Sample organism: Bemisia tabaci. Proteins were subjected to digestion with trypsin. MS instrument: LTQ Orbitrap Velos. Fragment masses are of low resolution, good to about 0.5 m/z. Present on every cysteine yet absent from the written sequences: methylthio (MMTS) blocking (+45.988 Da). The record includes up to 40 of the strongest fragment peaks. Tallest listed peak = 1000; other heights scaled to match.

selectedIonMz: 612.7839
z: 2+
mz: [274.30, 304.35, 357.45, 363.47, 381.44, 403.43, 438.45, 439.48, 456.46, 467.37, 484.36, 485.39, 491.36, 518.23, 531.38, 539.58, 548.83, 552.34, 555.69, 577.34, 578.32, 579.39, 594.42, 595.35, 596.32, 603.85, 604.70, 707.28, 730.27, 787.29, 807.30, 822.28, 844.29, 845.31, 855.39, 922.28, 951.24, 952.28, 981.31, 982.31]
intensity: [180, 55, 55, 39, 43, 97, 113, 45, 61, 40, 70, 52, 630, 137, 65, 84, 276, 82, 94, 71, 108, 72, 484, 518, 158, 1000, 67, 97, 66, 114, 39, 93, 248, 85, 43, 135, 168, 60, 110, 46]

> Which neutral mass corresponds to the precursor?
Mass (neutral) 1223.553 Da, computed as (m/z − 1.00728) × 2.

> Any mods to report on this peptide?
No, none.

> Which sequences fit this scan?
KDHGGPDDEVR (99%)

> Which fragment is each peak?
274.30 y2 | 403.43 y3 | 518.23 y4 | 730.27 y6 | 787.29 y7 | 844.29 y8 | 981.31 y9 | 491.36 y9++ | 548.83 y10++ | 707.28 b7 | 822.28 b8 | 951.24 b9 | 603.85 parent-H2O++ | 845.31 y8 iso1 | 952.28 b9 iso1 | 982.31 y9 iso1